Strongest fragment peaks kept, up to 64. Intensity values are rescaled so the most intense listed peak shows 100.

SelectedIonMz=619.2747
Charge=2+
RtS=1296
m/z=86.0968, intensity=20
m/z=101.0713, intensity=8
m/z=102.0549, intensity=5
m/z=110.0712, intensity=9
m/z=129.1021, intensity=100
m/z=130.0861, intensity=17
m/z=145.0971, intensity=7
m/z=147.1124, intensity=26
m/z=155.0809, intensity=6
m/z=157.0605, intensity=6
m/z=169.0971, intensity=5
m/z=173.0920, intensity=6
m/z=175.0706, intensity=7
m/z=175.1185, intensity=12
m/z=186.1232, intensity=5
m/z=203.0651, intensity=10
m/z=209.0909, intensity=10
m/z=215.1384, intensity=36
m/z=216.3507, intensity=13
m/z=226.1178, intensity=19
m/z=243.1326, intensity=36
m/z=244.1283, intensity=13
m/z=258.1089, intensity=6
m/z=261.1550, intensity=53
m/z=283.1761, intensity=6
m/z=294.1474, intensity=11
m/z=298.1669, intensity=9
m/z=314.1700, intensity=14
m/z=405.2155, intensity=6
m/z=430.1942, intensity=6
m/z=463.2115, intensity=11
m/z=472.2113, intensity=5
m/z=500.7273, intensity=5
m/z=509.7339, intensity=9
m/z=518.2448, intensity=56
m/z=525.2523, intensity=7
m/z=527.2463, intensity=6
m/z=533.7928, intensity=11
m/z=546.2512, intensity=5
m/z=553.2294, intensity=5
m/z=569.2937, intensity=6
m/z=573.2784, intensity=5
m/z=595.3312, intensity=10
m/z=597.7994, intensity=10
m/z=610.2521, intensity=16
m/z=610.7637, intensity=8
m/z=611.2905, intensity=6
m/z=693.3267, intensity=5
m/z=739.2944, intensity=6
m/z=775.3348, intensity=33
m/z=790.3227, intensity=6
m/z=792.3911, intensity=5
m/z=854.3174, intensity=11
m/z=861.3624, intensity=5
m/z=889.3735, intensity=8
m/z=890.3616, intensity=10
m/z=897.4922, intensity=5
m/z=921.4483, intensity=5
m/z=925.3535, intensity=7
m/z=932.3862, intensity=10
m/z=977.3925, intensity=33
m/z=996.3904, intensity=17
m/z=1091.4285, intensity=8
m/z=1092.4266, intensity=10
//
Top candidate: SDGPFRDSDNK (confidence 90%)
Calculated monoisotopic mass: 1236.5371 Da
Share of listed intensity explained: 46%
Precursor neutral mass: 1236.535 Da
What each peak is: 129.10 (y(1)-H2O), 130.09 (y(1)-NH3), 147.11 (y(1)), 175.07 (a(2)), 203.07 (b(2)), 244.13 (y(2)-NH3), 261.16 (y(2)), 463.21 (y(4)), 509.73 (y(9)-NH3^2+), 518.24 (y(9)^2+), 610.76 (p-NH3^2+), 775.33 (b(7)), 977.39 (b(9)), 1091.43 (b(10)), 1092.43 (b(10) 13C)

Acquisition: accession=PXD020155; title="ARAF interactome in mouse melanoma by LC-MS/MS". Taxonomy: Mus musculus. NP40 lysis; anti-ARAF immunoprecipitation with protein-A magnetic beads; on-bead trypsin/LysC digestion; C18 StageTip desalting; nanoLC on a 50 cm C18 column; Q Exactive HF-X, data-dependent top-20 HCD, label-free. Conditions of this sample: strain: NRAS-mutated mouse melanoma cells; material: cultured melanoma cells; medium: HAM F-12 with 10% fetal bovine serum; extract: anti-ARAF immunoprecipitation, on-bead tryptic digest. Protease used: trypsin. Instrument: Q Exactive HF-X; fragmentation: HCD.